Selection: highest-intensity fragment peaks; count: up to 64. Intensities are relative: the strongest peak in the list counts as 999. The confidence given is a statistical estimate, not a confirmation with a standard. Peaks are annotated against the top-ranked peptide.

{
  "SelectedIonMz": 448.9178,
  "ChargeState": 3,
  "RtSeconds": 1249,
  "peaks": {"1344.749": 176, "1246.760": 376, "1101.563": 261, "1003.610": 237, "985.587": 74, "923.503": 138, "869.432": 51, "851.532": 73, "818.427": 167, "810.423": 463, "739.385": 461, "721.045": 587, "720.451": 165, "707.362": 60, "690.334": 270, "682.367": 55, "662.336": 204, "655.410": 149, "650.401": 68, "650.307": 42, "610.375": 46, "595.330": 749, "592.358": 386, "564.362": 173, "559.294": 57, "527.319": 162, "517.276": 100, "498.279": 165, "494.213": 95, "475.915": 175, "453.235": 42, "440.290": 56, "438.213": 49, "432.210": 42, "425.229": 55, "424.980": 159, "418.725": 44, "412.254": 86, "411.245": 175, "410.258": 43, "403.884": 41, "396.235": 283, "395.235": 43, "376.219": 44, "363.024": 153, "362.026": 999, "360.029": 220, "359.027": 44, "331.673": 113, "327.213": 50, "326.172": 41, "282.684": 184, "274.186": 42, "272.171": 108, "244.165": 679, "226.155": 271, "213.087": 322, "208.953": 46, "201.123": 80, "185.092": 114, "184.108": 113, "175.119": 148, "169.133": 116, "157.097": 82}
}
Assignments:
mz,ion
244.17,y(2) +PK
440.29,y(4) +PV
527.32,y(5) +S
655.41,y(6) +K
851.53,y(8) +PV
327.21,b(3) +GLR
494.21,b(4) +S(+79.97)
690.33,b(6) +PV
818.43,b(7) +K
453.24,b(8)(2+) +S
1101.56,b(10) +PV
226.16,y(2)-18
396.24,b(4)-98
592.36,b(6)-98
720.45,b(7)-98
1003.61,b(10)-98
662.34,a(6)
412.25,int PVKS
Plausible peptides:
* GLRS(+79.97)PVKSPVPK (0.99)
Elemental formula: C57H102N17O18P; Mass error: -0.8 ppm; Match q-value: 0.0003; Measured neutral mass: 1343.732 Da; Stretches of unproven order: G1-R3, P5-V6, P9-V10, P11-K12

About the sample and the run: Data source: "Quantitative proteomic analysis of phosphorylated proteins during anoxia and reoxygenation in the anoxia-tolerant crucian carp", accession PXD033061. The material is from Carassius carassius. The sample: material: brain; extract: phosphopeptides (TiO2 enrichment). Enzyme used for proteolysis: trypsin. Measured on Q Exactive.